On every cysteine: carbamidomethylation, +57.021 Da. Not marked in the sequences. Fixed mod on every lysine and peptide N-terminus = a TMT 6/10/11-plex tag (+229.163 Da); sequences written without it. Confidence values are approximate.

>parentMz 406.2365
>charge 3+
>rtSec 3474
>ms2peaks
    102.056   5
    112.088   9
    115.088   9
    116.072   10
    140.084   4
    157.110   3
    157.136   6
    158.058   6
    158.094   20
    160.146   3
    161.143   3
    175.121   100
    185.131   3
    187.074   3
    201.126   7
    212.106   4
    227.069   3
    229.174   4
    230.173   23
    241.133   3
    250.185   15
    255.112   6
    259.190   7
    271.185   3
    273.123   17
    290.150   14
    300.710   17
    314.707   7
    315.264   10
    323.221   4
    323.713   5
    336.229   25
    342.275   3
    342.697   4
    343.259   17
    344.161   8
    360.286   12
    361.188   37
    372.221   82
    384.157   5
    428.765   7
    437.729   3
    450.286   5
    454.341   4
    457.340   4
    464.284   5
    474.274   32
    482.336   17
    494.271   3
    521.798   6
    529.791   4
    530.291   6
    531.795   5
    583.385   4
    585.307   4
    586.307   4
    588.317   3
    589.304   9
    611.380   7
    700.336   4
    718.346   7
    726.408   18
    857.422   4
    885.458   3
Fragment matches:
175.121	y1 +R
290.150	y2 +D
361.188	y3 +A
474.274	y4 +L
589.304	y5 +D
718.346	y6 +E
437.729	y7^2+ +R
343.259	b1 +I
250.185	b2^2+ +R
314.707	b3^2+ +E
372.221	b4^2+ +D
428.765	b5^2+ +L
464.284	b6^2+ +A
521.798	b7^2+ +D
157.110	y1-H2O
158.094	y1-NH3
273.123	y2-NH3
344.161	y3-NH3
700.336	y6-H2O
857.422	y7-NH3
482.336	b2-NH3
611.380	b3-NH3
726.408	b4-NH3
315.264	a1
157.136	int(LA-CO)
185.131	int(LA)
187.074	int(AD)
102.056	Imm-E
112.088	Imm-R-NH3
230.173	whole tag
Best hit: IREDLADR
Assignment confidence: near certain
Theoretical neutral mass: 1215.6774 Da | Matched intensity: 72% | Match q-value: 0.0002 | Protein match: Dak phosphatase (Dhaf_3837, B8FS65) | Position in protein: 256-263 | Species: Desulfitobacterium hafniense | Observed mass: 1215.688 Da | Order taken from the database: none

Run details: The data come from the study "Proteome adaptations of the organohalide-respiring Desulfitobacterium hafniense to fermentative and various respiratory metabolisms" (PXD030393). The sample comes from Desulfitobacterium hafniense DCB-2. Recorded for this sample: strain: DCB-2; material: cells; extract: OFF-Gel peptide fraction; fraction: 02. Enzyme used for proteolysis: trypsin. MS2 spectra: HCD, acquired on Orbitrap Fusion Lumos.